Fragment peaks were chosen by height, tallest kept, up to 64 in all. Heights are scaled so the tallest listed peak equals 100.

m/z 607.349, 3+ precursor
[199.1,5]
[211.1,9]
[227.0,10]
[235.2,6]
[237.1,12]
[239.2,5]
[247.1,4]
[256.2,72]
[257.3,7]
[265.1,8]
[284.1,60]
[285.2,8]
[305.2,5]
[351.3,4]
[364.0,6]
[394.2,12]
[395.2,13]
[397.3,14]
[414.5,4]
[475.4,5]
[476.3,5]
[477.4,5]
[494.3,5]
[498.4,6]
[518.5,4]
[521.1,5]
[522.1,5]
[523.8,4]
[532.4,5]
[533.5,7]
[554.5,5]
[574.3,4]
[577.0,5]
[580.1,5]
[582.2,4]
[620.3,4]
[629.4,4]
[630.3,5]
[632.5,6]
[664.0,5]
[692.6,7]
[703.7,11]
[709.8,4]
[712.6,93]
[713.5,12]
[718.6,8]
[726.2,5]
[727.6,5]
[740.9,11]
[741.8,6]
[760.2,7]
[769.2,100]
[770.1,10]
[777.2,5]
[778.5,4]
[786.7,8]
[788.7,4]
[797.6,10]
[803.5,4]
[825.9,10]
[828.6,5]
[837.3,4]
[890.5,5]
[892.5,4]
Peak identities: 305.2 (y3 +GTK), 521.1 (y5 +SE), 620.3 (y6 +V), 664.0 (y13 2+), 712.6 (y14 2+ +P), 769.2 (y15 2+ +L), 825.9 (y16 2+ +L), 284.1 (b2 +[+57.0215]-LL), 397.3 (b3 +L), 494.3 (b4 +P), 256.2 (a2), 703.7 (y14-H2O 2+ or y14-NH3 2+)
Peptide matches:
#1 [+57.0215]-LLLPGELAKHAVSEGTK - 0.75
Precursor neutral mass: 1819.025 Da

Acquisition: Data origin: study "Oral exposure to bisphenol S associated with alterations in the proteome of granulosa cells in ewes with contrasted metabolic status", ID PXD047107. The sample originates from Ovis aries. The study examines how chronic oral bisphenol S exposure (0 or 50 µg/kg/day) affects the granulosa cell proteome of ewes on restricted or well-fed diets, in a 2x2 design with 4 pooled biological replicates per group. Digested with trypsin. Instrument of acquisition: LTQ Orbitrap Velos. Fragment tolerance: 0.5 m/z.